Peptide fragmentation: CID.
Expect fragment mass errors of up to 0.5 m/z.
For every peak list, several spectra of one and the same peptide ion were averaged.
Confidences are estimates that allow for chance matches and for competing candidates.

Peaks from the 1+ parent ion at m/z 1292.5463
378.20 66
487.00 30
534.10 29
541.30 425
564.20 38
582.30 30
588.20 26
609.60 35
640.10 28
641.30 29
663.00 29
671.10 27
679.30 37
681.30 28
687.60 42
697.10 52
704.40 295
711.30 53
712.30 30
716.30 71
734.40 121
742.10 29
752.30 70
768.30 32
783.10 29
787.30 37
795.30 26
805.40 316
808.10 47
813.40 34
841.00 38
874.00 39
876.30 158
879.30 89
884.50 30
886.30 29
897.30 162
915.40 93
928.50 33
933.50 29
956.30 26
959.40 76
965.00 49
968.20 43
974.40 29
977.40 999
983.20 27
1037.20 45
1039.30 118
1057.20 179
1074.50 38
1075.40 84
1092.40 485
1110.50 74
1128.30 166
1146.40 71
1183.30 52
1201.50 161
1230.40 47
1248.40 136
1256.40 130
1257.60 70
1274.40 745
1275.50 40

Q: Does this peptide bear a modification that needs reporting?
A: Yes, it bears carbamidomethylation on C9.

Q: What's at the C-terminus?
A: Lysine, i.e. K.

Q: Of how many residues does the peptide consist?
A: 11 residues.

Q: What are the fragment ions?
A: 541.30 is y(4), 704.40 is y(5) +Y, 805.40 is y(6) +T, 876.30 is y(7) +A, 977.40 is y(8) +T, 1092.40 is y(9) +D, 915.40 is b(8), 1075.40 is b(9) +C(cam), 734.40 is b(7)-H2O, 897.30 is b(8)-H2O, 1128.30 is b(10)-H2O, 1274.40 is prec-H2O

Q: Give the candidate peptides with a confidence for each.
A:
* AEDTATYYC(cam)AK [almost certain, 99%]

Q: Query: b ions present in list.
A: b8 and b9.

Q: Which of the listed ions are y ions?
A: y4, y5, y6, y7, y8 and y9.